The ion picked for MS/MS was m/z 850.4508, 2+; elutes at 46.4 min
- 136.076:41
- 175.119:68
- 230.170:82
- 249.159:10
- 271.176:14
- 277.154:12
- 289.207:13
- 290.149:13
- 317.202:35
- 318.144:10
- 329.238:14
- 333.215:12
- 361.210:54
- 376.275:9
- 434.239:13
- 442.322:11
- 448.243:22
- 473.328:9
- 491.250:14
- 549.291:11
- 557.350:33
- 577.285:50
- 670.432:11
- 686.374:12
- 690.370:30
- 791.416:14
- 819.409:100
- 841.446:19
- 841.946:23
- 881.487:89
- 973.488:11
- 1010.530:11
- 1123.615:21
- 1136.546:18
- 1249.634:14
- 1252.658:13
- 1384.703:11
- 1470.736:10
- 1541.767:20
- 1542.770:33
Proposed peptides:
1. (+229.16)-SMELEPGYLYLR, 99%
Mods: a TMT 6/10/11-plex tag on the N-terminus
Calculated mass: 1698.8854 Da
Mass error: +1.0 ppm
Cleavages seen: 9 of 11
Order taken from the database: P6-G7, Y10-L11
Assigned peaks:
136.076,immonium Y
175.119,y1
230.170,cleaved tag
249.159,int YL-CO
271.176,y2-NH3
277.154,int YL
289.207,a1
317.202,b1
318.144,int PGY
434.239,y3-NH3
448.243,b2
549.291,a3
577.285,b3
690.370,b4
791.416,a5
819.409,b5
841.446,parent-H2O++
841.946,parent-H2O++ M+1
881.487,y7
973.488,b7
1010.530,y8
1123.615,y9
1136.546,b8
1249.634,b9
1252.658,y10

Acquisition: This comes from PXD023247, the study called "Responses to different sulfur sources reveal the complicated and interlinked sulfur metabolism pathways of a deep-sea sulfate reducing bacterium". Organism of origin: Oceanidesulfovibrio marinus. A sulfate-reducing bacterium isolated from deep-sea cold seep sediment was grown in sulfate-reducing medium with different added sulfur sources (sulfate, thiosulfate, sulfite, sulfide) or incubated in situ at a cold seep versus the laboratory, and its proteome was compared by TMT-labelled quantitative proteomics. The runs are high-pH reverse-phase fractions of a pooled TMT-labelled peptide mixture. Sample details: run type: fraction series; strain: CS1; material: cells. Proteins were proteolysed with trypsin. Tandem mass spectra were obtained on Q Exactive Plus by means of HCD fragmentation.